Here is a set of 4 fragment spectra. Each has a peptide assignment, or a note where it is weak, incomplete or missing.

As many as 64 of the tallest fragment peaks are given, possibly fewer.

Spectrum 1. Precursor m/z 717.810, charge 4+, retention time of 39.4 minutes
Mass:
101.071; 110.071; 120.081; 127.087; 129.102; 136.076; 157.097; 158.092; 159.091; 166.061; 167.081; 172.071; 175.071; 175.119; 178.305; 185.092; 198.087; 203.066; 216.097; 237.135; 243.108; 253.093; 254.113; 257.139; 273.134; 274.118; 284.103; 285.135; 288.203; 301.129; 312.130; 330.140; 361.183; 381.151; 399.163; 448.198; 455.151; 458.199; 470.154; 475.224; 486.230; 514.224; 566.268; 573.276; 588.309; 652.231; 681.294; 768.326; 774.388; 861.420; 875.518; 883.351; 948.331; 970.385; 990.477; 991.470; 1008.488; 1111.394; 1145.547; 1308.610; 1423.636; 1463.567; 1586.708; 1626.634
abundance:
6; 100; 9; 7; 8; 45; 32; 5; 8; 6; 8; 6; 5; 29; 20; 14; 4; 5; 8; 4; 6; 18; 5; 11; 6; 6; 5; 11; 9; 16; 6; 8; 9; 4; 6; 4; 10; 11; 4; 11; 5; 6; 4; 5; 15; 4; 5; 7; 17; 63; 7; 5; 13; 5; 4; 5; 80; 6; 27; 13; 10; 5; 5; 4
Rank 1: PSSGGGAVHDSDSQYDYHFSWLNGER
Match confidence: 99%
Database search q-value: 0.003 | Protein: DnaJ homolog subfamily C member 10 (O3P69_013691, A0AAW0SR35) | Location: 105-130 | Order not shown by the fragments: P1-S2, S3-A7, V8-Q14, G24-E25
Identified fragments: {"imm(H)": 110.07, "y8": 1008.49, "y7": 861.42, "imm(Y)": 136.08, "a2": 157.10, "y1": 175.12, "y9": 1145.55, "int(HD)": 253.09, "y6": 774.39, "int(YH)": 301.13, "y5": 588.31, "b2": 185.09, "y10": 1308.61, "y4": 475.22, "y4-NH3": 458.20, "int(HF-CO)": 257.14, "int(HF)": 285.14, "y11": 1423.64, "int(HDSD)": 455.15, "imm(F)": 120.08, "y3": 361.18, "imm(W)": 159.09, "b2-H2O": 167.08, "int(SQ)": 216.10, "b7": 514.22, "int(SW)": 274.12, "int(GGGA)": 243.11, "int(NG)": 172.07, "int(YH-CO)": 273.13, "imm(Q)": 101.07, "y1-NH3": 158.09, "b3-H2O": 254.11, "y9²⁺": 573.28, "int(DS)": 203.07, "a7": 486.23, "int(SS)": 175.07, "y8-NH3": 991.47, "y12": 1586.71, "y8-H2O": 990.48, "int(VH)": 237.14, "int(YHF)": 448.20, "int(SQ-H2O)": 198.09}

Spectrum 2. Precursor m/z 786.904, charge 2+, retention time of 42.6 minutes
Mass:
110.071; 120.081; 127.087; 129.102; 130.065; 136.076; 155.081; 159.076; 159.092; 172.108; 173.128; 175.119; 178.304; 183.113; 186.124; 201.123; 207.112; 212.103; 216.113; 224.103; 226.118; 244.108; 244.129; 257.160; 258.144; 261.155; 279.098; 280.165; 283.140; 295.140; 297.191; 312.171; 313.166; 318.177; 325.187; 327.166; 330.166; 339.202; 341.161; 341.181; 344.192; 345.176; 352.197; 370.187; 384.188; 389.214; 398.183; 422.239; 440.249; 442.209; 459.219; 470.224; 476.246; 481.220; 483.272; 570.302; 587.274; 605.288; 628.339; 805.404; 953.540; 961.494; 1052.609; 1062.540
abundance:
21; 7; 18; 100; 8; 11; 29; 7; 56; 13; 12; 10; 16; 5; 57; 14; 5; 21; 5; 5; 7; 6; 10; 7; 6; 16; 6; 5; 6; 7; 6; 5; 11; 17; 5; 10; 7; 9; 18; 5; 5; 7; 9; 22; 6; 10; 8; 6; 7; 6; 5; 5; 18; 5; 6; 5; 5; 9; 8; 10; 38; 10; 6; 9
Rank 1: LGPGWTGVSIESAGKN
Match confidence: 99%
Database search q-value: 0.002 | Protein: DnaJ homolog subfamily C member 10 (O3P69_013691, A0AAW0SR35) | Location: 145-160 | Cleavage: one end was not made by the enzyme | Order not shown by the fragments: L1-G4, G7-V8, S9-I10, K15-N16
Identified fragments: {"imm(W)": 159.09, "int(GPG)": 212.10, "y5": 476.25, "int(PGW)": 341.16, "y3": 318.18, "y2": 261.16, "y4": 389.21, "y10": 961.49, "y8": 805.40, "y2-NH3": 244.13, "y11": 1062.54, "y6": 605.29, "int(GPGW)": 398.18, "int(AGK)": 257.16, "int(SIE)": 330.17, "int(TGVS)": 345.18, "a4": 297.19, "int(TGV)": 258.14, "int(PGWT)": 442.21, "b4": 325.19, "int(SAGK)": 344.19, "y5-NH3": 459.22, "y6-H2O": 587.27}

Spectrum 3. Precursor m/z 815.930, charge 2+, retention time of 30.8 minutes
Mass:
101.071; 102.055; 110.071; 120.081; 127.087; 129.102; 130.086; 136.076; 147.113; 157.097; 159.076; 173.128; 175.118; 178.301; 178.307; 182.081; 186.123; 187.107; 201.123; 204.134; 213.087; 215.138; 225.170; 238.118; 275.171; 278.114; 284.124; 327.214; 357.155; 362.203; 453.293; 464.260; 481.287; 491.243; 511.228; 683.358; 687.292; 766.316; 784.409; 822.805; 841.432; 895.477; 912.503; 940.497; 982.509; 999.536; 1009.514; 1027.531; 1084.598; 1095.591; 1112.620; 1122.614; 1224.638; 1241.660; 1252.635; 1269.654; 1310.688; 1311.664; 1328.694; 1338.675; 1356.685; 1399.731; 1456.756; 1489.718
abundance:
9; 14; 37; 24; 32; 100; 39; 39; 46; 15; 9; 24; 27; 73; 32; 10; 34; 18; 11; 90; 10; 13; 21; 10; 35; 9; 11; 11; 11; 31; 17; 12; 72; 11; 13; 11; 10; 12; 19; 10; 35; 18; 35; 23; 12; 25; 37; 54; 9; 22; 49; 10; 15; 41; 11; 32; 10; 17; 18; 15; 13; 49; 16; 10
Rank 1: RLGPGW[Oxidation]TGVSIESAGK
Match confidence: 70%
Alternatives: RLGP[Oxidation]GWTGVSIESAGK (confidence 20%)
Protein: DnaJ homolog subfamily C member 10 (O3P69_013691, A0AAW0SR35) | Location: 144-159
Identified fragments (best match): {"y1-H2O": 129.10, "y2": 204.13, "b5": 481.29, "b10": 1027.53, "y1": 147.11, "a12": 1241.66, "y1-NH3": 130.09, "b10-H2O": 1009.51, "y3": 275.17, "b8": 841.43, "a9": 912.50, "y2-H2O": 186.12, "b12": 1269.65, "y4": 362.20, "a10": 999.54, "b9": 940.50, "b7": 784.41, "a13": 1328.69, "y2-NH3": 187.11, "a5": 453.29, "b13-H2O": 1338.68, "imm(E)": 102.06, "b13": 1356.69, "b5-NH3": 464.26, "b12-NH3": 1252.64, "y5": 491.24, "b3": 327.21, "int(PGW[Oxidation])": 357.16, "b6": 683.36}

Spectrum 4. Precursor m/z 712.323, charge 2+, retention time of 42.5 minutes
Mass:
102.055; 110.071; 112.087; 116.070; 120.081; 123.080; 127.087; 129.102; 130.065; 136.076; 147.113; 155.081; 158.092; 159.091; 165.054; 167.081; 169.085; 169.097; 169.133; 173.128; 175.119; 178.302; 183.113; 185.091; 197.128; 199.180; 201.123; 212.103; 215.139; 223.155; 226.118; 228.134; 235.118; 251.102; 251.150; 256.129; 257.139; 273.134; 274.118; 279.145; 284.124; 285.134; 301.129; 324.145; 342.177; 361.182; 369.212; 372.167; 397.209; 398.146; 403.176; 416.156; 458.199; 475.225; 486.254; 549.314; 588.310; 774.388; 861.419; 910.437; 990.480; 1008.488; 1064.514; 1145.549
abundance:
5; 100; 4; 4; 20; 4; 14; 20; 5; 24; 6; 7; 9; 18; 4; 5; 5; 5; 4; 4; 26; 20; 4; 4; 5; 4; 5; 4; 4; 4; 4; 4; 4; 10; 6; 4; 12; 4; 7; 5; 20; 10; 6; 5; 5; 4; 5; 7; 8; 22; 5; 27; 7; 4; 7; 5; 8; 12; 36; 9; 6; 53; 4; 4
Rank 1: DYHFSWLNGER
Match confidence: 99%
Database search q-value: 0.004 | Protein: DnaJ homolog subfamily C member 10 (O3P69_013691, A0AAW0SR35) | Location: 120-130 | Cleavage: one end was not made by the enzyme | Order not shown by the fragments: D1-Y2, G9-E10
Identified fragments: {"imm(H)": 110.07, "y8": 1008.49, "y7": 861.42, "b3": 416.16, "y1": 175.12, "imm(Y)": 136.08, "b3-H2O": 398.15, "imm(F)": 120.08, "imm(W)": 159.09, "int(HF-CO)": 257.14, "y6": 774.39, "a2": 251.10, "int(HF)": 285.13, "y1-NH3": 158.09, "y5": 588.31, "int(SW)": 274.12, "y4-NH3": 458.20, "int(HFS)": 372.17, "int(YH)": 301.13, "y8-H2O": 990.48, "imm(E)": 102.06, "y3": 361.18, "imm(R-NH3)": 112.09, "y4": 475.23, "int(LN)": 228.13, "y9": 1145.55, "int(YH-CO)": 273.13}

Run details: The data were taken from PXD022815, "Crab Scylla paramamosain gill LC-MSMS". The sample is from Scylla paramamosain. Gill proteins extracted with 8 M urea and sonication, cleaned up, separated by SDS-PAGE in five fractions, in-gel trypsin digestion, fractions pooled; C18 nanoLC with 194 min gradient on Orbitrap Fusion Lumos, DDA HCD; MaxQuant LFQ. The protein sample was treated with trypsin for digestion. Acquisition: HCD on Orbitrap Fusion Lumos.